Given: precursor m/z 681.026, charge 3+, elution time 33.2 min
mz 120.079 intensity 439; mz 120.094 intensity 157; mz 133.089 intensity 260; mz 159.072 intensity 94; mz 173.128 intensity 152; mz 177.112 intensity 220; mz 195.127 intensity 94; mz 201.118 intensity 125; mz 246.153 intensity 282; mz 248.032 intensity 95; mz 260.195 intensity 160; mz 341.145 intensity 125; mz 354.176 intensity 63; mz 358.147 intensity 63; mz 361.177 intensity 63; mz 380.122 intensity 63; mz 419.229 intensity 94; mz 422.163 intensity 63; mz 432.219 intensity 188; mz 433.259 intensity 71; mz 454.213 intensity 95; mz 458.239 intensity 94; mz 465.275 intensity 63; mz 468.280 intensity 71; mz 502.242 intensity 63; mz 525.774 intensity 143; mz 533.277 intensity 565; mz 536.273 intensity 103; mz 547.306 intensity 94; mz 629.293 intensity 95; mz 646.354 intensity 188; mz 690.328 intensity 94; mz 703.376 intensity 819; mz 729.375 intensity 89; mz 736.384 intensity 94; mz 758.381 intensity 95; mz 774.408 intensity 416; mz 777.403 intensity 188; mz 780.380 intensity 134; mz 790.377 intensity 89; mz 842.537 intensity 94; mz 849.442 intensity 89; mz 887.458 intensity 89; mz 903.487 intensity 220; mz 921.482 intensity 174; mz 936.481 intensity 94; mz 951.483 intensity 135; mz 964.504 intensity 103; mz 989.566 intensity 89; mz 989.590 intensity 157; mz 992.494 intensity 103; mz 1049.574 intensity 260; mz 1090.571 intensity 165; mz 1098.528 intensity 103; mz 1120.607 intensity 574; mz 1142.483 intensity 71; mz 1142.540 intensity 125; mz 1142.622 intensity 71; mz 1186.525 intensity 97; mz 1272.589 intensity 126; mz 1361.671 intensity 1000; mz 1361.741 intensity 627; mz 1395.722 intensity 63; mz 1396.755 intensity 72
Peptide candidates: {"ISLVDDHVAVAFAGLTADAR": 0.99}
Intensity explained: 40%
Bonds covered: 11 of 19
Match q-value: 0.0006
Species: Opisthorchis viverrini
Precursor neutral mass: 2040.056 Da
Peak labels:
mz 120.079 intensity 439 imm F; mz 120.094 intensity 157 unknown; mz 133.089 intensity 260 unknown; mz 159.072 intensity 94 unknown; mz 173.128 intensity 152 a2; mz 177.112 intensity 220 unknown; mz 195.127 intensity 94 unknown; mz 201.118 intensity 125 unknown; mz 246.153 intensity 282 y2; mz 248.032 intensity 95 unknown; mz 260.195 intensity 160 unknown; mz 341.145 intensity 125 unknown; mz 354.176 intensity 63 unknown; mz 358.147 intensity 63 unknown; mz 361.177 intensity 63 y3; mz 380.122 intensity 63 unknown; mz 419.229 intensity 94 unknown; mz 422.163 intensity 63 unknown; mz 432.219 intensity 188 y4; mz 433.259 intensity 71 unknown; mz 454.213 intensity 95 unknown; mz 458.239 intensity 94 unknown; mz 465.275 intensity 63 unknown; mz 468.280 intensity 71 unknown; mz 502.242 intensity 63 unknown; mz 525.774 intensity 143 unknown; mz 533.277 intensity 565 y5; mz 536.273 intensity 103 unknown; mz 547.306 intensity 94 unknown; mz 629.293 intensity 95 unknown; mz 646.354 intensity 188 y6; mz 690.328 intensity 94 unknown; mz 703.376 intensity 819 y7; mz 729.375 intensity 89 unknown; mz 736.384 intensity 94 unknown; mz 758.381 intensity 95 unknown; mz 774.408 intensity 416 y8; mz 777.403 intensity 188 unknown; mz 780.380 intensity 134 b7; mz 790.377 intensity 89 unknown; mz 842.537 intensity 94 unknown; mz 849.442 intensity 89 unknown; mz 887.458 intensity 89 unknown; mz 903.487 intensity 220 unknown; mz 921.482 intensity 174 y9; mz 936.481 intensity 94 unknown; mz 951.483 intensity 135 unknown; mz 964.504 intensity 103 y19++; mz 989.566 intensity 89 unknown; mz 989.590 intensity 157 unknown; mz 992.494 intensity 103 unknown; mz 1049.574 intensity 260 b10; mz 1090.571 intensity 165 unknown; mz 1098.528 intensity 103 unknown; mz 1120.607 intensity 574 b11; mz 1142.483 intensity 71 unknown; mz 1142.540 intensity 125 unknown; mz 1142.622 intensity 71 unknown; mz 1186.525 intensity 97 unknown; mz 1272.589 intensity 126 unknown; mz 1361.671 intensity 1000 unknown; mz 1361.741 intensity 627 unknown; mz 1395.722 intensity 63 b14; mz 1396.755 intensity 72 unknown

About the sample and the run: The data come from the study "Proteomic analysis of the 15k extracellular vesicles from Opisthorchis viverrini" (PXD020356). Species: Opisthorchis viverrini. Conditions of this sample: material: extracellular vesicles pelleting at 15,000 g (microvesicles); extract: EV cargo (luminal) proteins. Enzyme: trypsin. Run on TripleTOF 6600.